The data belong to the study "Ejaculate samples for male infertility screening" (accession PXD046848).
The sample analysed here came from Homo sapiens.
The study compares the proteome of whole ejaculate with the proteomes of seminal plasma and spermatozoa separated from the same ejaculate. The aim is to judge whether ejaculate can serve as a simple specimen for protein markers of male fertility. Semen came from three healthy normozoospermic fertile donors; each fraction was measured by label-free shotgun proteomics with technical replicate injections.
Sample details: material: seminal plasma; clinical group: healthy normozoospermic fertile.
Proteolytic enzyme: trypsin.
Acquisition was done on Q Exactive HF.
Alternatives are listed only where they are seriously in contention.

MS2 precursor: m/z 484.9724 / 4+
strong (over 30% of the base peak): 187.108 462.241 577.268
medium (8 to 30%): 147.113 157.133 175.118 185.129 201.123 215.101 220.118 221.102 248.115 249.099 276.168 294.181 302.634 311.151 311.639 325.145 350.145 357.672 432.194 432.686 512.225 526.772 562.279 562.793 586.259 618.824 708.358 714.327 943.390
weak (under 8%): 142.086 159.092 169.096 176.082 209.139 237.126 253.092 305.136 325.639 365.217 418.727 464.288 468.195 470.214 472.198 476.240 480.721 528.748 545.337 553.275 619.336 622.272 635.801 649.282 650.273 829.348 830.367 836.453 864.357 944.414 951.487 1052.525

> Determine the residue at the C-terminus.
Arginine, R.

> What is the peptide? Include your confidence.
QHTYHVDINDHDWTR
Match confidence: high, 99%

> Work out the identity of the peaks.
- immonium W, 159.092
- y(1), 175.118
- b(2)-H2O, 248.115
- b(2)-NH3, 249.099
- y(2), 276.168
- b(5)-H2O^2, 325.145
- b(5)-NH3^2, 325.639
- b(3)-NH3, 350.145
- y(5)^2, 357.672
- b(7)-H2O^2, 432.194
- b(7)-NH3^2, 432.686
- y(3), 462.241
- y(7)^2, 472.198
- parent-NH3^4, 480.721
- b(4)-H2O, 512.225
- y(8)^2, 528.748
- y(4), 577.268
- y(9)^2, 586.259
- y(10)^2, 635.801
- b(5)-H2O, 649.282
- b(5)-NH3, 650.273
- y(5), 714.327
- y(6), 829.348
- b(7)-NH3, 864.357
- y(7), 943.390

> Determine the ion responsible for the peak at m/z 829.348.
m/z 829.348 = y(6); the last 6 residues (DHDWTR), charge 1+.

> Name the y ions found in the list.
y1, y2, y3, y4, y5, y6, y7, y8, y9 and y10.